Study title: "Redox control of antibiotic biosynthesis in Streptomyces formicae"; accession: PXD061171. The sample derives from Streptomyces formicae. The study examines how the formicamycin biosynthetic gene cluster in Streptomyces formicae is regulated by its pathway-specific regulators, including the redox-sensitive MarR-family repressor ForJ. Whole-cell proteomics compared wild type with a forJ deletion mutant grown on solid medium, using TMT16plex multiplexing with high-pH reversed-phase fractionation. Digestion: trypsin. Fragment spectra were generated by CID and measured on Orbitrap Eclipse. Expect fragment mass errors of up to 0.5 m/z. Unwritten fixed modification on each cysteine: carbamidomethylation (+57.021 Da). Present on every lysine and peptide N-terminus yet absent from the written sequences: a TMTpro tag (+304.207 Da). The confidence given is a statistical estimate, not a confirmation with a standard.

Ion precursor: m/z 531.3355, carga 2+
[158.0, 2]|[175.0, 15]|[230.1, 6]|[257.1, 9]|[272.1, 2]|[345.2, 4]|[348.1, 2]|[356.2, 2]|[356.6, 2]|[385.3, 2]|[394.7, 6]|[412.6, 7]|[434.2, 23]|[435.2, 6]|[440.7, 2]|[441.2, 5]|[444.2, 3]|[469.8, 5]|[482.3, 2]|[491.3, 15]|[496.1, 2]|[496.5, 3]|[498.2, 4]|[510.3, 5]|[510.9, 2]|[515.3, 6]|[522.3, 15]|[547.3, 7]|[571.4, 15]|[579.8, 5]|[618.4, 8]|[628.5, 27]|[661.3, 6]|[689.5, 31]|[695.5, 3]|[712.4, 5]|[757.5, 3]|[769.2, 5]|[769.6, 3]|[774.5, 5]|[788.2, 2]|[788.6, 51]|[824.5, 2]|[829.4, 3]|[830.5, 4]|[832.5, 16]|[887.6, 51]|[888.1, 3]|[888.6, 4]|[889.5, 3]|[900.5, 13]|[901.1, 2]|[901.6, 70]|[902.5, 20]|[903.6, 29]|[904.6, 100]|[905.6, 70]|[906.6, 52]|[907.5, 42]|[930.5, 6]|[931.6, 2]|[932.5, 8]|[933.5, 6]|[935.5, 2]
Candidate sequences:
* EIAAVVR (0.99)
Mods: only the fixed ones
Chemical formula: C41[13C]7H85N11[15N]2O13
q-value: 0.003
Precursor neutral mass: 1060.656 Da
Assignments:
175.0	y1
444.2	y4
515.3	y5
628.5	y6
434.2	b1
547.3	b2
618.4	b3
689.5	b4
788.6	b5
887.6	b6
356.2	y3-NH3
498.2	y5-NH3
522.3	parent-H2O^2+
435.2	b1 M+1